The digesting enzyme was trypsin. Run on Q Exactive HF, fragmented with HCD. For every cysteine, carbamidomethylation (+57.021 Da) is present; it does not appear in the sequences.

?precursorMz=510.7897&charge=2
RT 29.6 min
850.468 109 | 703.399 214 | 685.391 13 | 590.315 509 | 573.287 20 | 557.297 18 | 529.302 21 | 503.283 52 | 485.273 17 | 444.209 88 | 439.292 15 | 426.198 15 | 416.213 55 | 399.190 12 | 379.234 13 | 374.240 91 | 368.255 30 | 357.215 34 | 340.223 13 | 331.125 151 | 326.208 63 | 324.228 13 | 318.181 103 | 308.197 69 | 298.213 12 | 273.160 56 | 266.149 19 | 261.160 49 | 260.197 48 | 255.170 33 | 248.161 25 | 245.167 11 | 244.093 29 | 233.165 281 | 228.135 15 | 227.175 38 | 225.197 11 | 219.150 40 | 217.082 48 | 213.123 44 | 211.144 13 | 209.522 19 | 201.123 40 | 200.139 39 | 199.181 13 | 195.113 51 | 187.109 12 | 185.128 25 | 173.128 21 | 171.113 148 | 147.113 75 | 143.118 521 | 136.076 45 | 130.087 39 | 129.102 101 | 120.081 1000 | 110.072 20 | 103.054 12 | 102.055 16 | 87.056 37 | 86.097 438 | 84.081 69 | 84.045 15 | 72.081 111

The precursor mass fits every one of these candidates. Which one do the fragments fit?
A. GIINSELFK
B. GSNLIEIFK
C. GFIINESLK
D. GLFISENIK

D, GLFISENIK.

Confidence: firm
Fragment assignments:
- imm(F), 120.081
- a2, 143.118
- y5, 590.315
- imm(L/I), 86.097
- int LF-CO, 233.165
- y6, 703.399
- int SEN, 331.125
- b2, 171.113
- y7, 850.468
- b3, 318.181
- y1-H2O, 129.102
- y3, 374.240
- int ISEN, 444.209
- y1, 147.113
- imm(K-NH3), 84.081
- y4, 503.283
- int LF, 261.160
- int SE, 217.082
- y2, 260.197
- int IS, 201.123
- y1-NH3, 130.087
- int NI-CO, 200.139
- imm(N), 87.056
- y3-NH3, 357.215
- int EN, 244.093
- int IS-CO, 173.128
- y5-NH3, 573.287
- y4-H2O, 485.273
- imm(E), 102.055
- imm(E-H2O), 84.045
- int NI, 228.135
- y6-H2O, 685.391